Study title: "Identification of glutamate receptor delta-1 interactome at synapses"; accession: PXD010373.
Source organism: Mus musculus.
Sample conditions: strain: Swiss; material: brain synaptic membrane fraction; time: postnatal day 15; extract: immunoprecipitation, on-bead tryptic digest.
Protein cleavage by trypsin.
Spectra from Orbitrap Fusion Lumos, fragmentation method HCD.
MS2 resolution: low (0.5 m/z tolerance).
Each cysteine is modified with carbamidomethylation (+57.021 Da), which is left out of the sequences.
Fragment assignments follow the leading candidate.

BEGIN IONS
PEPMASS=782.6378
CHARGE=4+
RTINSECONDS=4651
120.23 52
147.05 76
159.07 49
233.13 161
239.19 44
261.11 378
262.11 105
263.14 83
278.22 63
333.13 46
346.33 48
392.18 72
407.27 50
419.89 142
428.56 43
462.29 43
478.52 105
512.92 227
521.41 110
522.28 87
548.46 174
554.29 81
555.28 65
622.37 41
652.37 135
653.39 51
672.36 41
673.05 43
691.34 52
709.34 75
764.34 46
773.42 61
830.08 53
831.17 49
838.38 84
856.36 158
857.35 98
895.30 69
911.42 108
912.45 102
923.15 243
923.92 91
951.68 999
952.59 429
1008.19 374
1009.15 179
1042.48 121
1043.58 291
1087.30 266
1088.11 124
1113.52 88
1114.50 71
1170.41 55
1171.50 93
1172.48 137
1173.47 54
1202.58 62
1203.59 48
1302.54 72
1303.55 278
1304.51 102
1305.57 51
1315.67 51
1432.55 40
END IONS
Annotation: y17++ 951.68 | y18++ 1008.19 | y19++ 1043.58 | y20++ 1087.30 | y16++ 923.15 | b8 856.36 | b10 1042.48 | b9++ 478.52 | b11 1113.52 | b8-H2O 838.38 | y1 147.05 | b7 709.34 | b11 isotope 1114.50 | y10 1202.58 | y14++ 830.08 | b7-H2O 691.34 | y11 1315.67 | y10 isotope 1203.59 | y3 333.13 | b2 239.19 | y4 462.29 | b6 622.37
Top hit: THPSQASFVSALGGEDEVIEHVYIVEGEK (very high)
Modifications: none; Precursor mass error: +2.4 ppm; Matched intensity: 43%; Bond coverage: 15 of 28; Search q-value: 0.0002; From protein: Bridge-like lipid transfer protein family member 1 (Bltp1, A2AAE1); Species: Mus musculus; Neutral mass: 3126.522 Da; Residues the ladder does not order: T1-H2, P3-A6, G14-E15, D16-V18, E20-V25, G27-E28